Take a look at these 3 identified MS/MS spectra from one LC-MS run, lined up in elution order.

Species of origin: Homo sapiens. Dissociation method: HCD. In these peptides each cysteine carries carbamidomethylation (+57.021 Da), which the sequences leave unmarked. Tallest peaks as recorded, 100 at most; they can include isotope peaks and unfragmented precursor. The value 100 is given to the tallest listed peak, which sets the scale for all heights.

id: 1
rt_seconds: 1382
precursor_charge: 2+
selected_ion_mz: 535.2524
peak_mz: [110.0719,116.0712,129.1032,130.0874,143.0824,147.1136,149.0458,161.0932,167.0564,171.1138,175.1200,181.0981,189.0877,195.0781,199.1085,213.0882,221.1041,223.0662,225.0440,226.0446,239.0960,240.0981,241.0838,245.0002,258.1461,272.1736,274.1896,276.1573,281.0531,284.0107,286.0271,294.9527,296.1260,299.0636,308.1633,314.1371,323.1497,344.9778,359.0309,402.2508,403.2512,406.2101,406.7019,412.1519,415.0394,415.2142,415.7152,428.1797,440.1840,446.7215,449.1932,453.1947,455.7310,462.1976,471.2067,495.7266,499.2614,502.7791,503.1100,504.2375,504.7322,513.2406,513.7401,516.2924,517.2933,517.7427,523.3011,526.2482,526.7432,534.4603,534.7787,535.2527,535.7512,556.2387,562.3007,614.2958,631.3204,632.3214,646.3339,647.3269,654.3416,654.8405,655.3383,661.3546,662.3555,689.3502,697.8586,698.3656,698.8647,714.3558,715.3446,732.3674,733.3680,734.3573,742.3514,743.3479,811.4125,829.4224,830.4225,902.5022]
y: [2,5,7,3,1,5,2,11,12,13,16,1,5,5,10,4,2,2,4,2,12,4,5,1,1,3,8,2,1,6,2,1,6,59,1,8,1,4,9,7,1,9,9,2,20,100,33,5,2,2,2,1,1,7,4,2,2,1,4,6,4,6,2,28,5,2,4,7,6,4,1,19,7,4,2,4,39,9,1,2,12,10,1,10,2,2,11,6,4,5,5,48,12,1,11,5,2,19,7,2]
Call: (-17.03)-QEPTDNQVR
Confidence: 99%
Next best: nothing close
Species: Homo sapiens
Peaks accounted for:
y7(2+)	415.2142
y6	732.3674
y5	631.3204
y7(2+) 13C	415.7152
y4	516.2924
precursor(2+)	535.2527
y7	829.4224
y1	175.1200
int(PT-CO)	171.1138
y6 13C	733.3680
int(PT)	199.1085
y5 13C	632.3214
y7-H2O(2+)	406.2101
y7-NH3(2+)	406.7019
y2	274.1896
int(PTD)	314.1371
y3	402.2508
y7 13C	830.4225
precursor-H2O(2+)	526.2482
precursor(2+) 13C	535.7512
precursor-NH3(2+)	526.7432
int(PTD-H2O)	296.1260
b2	241.0838
y6-NH3	715.3446
y6-H2O	714.3558
y4 13C	517.2933
int(PTDN)	428.1797
y5-NH3	614.2958
int(PTDNQ)	556.2387
a2	213.0882
y4-NH3	499.2614
y7-H2O	811.4125
y3 13C	403.2512
int(PT-H2O)	181.0981

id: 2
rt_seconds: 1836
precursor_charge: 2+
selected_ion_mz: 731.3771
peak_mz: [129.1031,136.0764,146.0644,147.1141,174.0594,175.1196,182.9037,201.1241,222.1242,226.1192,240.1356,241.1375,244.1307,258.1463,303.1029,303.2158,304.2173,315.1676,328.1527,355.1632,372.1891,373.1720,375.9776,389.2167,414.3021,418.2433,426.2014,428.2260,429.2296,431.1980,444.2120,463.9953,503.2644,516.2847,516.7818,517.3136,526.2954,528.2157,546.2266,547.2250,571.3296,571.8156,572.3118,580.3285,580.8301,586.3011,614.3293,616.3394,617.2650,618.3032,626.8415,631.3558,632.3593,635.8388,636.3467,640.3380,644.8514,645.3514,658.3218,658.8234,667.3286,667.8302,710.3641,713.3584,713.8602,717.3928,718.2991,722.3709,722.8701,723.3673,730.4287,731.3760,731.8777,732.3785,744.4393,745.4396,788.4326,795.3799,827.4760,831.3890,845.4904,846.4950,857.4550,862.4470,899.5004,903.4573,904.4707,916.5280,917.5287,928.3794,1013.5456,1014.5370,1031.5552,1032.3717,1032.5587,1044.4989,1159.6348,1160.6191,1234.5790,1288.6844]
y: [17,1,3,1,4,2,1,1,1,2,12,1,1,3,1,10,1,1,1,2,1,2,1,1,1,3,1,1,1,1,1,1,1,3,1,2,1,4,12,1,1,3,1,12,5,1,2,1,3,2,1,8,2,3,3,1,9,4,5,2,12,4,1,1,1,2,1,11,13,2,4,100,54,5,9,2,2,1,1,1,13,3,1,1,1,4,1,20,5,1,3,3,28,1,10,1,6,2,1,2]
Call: (+42.01)-MEKDATLNVDRK
Confidence: 99%
Next best: nothing close
Species: Homo sapiens
Peaks accounted for:
precursor(2+)	731.3760
precursor(2+) 13C	731.8777
y9	1031.5552
y8	916.5280
y1-H2O	129.1031
precursor-NH3(2+)	722.8701
y7	845.4904
b4	546.2266
y10(2+)	580.3285
int(EK-H2O)	240.1356
precursor-H2O(2+)	722.3709
y2	303.2158
y9 13C	1032.5587
y6	744.4393
y11(2+)	644.8514
y5	631.3558
y8 13C	917.5287
b11(2+)	658.3218
y10(2+) 13C	580.8301
precursor(2+) 13C2	732.3785
b4-H2O	528.2157
b1	174.0594
y11(2+) 13C	645.3514
y7 13C	846.4950
y11-H2O(2+)	635.8388
b5	617.2650
y9-H2O	1013.5456
int(EK)	258.1463
a1	146.0644
y9(2+)	516.2847
y3	418.2433
y10-NH3(2+)	571.8156
y6 13C	745.4396
precursor-NH3(2+) 13C	723.3673
y4	517.3136
y11	1288.6844
y5-NH3	614.3293
b11(2+) 13C	658.8234
int(EKD-H2O)	355.1632
int(EKD)	373.1720
y5 13C	632.3593
y10-H2O(2+)	571.3296
b4 13C	547.2250
b2	303.1029
b3	431.1980
int(EKDA)	444.2120
y7-H2O	827.4760
y8-NH3	899.5004
y10-NH3(2+) 13C	572.3118
y9(2+) 13C	516.7818
y1	147.1141
b7	831.3890
y2 13C	304.2173
b9	1044.4989
int(EK-H2O) 13C	241.1375
int(KD)	244.1307
int(KDA)	315.1676

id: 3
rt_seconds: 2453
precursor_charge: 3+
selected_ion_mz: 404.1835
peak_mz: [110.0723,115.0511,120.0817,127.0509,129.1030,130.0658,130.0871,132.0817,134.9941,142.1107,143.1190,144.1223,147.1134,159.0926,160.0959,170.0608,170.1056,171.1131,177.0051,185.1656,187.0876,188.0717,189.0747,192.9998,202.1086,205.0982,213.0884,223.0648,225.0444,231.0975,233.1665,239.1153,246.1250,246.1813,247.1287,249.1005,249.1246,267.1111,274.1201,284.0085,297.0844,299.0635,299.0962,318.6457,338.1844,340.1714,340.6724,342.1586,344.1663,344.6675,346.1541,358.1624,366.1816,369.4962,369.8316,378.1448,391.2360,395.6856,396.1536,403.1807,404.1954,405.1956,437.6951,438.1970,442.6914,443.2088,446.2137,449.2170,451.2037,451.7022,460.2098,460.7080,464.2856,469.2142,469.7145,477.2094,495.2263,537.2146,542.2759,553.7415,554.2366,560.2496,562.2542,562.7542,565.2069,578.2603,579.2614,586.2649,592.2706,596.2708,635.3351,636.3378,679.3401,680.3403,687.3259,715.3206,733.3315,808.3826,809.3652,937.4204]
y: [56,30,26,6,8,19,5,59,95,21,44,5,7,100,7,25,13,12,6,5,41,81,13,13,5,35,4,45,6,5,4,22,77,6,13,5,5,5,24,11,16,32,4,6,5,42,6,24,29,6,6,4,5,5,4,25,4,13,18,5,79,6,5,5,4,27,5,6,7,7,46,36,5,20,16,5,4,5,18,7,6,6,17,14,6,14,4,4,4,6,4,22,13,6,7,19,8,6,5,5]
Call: SWEEHVTHW
Confidence: 99%
Next best: nothing close
Species: Homo sapiens
Peaks accounted for:
imm W	159.0926
a2	246.1250
imm H	110.0723
y7-H2O(2+)	460.2098
y5(2+)	340.1714
y1-H2O	187.0876
y7-H2O(2+) 13C	460.7080
y1	205.0982
y3	443.2088
int(EEH-H2O)	378.1448
b2	274.1201
y2	342.1586
y7(2+)	469.2142
y4	542.2759
int(EEH)	396.1536
y8(2+)	562.2542
y7(2+) 13C	469.7145
y8(2+) 13C	562.7542
y5	679.3401
a2 13C	247.1287
y6-H2O(2+)	395.6856
imm W 13C	160.0959
y5 13C	680.3403
y5(2+) 13C	340.6724
y6	808.3826
y7	937.4204
int(HVT)	338.1844
int(EHV)	366.1816
int(EEHV)	495.2263